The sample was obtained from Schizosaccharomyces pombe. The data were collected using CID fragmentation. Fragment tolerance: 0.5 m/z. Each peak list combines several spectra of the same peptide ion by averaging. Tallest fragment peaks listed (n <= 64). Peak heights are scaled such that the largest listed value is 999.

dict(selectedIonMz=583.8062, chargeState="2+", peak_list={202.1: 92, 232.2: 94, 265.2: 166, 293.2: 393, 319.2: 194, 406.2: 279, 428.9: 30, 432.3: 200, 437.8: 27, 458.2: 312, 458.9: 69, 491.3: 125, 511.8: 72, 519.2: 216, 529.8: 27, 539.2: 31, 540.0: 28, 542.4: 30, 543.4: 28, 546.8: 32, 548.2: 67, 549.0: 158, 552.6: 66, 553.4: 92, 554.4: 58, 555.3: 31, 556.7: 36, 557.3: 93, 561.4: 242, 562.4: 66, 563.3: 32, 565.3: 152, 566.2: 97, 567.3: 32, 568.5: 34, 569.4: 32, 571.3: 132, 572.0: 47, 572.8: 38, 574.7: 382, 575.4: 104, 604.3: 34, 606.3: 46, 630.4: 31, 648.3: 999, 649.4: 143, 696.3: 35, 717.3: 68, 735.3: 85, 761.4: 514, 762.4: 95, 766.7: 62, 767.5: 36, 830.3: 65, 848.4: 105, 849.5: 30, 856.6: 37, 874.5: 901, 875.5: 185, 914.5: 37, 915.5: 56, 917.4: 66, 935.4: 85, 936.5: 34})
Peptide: YELLSELSGR
Probability correct: 0.99
Lower-ranked matches: n/a
Molecular formula: C51H83N13O18; Calculated mass: 1165.5979 Da; Share of listed intensity explained: 70%; Bonds covered: 7 of 9; Species: Schizosaccharomyces pombe; Residues the ladder does not order: Y1-E2, G9-R10
Assigned peaks:
232.2  y2
319.2  y3
432.3  y4
561.4  y5
648.3  y6
761.4  y7
874.5  y8
437.8  y8^2+
293.2  b2
406.2  b3
519.2  b4
606.3  b5
735.3  b6
848.4  b7
935.4  b8
630.4  y6-H2O
717.3  b6-H2O
917.4  b8-H2O
265.2  a2
491.3  a4
574.7  precursor-H2O^2+
562.4  y5 M+1
649.4  y6 M+1
762.4  y7 M+1
849.5  b7 M+1
875.5  y8 M+1
936.5  b8 M+1